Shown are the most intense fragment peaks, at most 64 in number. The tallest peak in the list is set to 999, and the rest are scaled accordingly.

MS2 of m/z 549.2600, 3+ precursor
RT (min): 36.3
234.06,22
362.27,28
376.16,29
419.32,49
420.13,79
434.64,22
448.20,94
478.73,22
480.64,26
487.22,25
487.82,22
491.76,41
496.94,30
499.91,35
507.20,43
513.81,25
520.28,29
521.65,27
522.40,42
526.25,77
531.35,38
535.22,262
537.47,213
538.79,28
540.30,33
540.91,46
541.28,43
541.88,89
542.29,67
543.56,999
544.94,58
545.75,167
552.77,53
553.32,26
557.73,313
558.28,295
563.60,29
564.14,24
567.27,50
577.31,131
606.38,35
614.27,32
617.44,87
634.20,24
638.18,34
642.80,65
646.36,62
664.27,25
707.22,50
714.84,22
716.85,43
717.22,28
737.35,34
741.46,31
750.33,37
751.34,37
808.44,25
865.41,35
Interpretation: MGHAGAIISGSSGTGQSK
Match confidence: 99%
Could also be: none
Theoretical neutral mass: 1644.7890 Da | Error: -18.7 ppm | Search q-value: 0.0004 | From protein: Succinate--CoA ligase [ADP-forming] subunit alpha (sucD, S7VCH8) | Protein positions: 245-262 | Taxon: Desulfococcus multivorans
Assigned peaks: y2 = 234.06, y3 = 362.27, y4 = 419.32, y10 2+ or b10 2+ = 448.20, y5 = 520.28, b12 2+ = 535.22, parent-H2O 3+ = 543.56, y6 = 577.31, b7 = 638.18, y7 = 664.27, y9 = 808.44

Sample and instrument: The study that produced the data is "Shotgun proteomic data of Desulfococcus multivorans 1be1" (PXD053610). Organism: Desulfococcus multivorans DSM 2059. Recorded for this sample: strain: 1be1 (DSM 2059); material: cells; extract: whole-cell lysate, tryptic digest (soluble proteins, shotgun). Peptides were generated by digestion with trypsin. Instrument for these spectra: Bruker Daltonics amaZon series. Fragment tolerance: 0.5 m/z.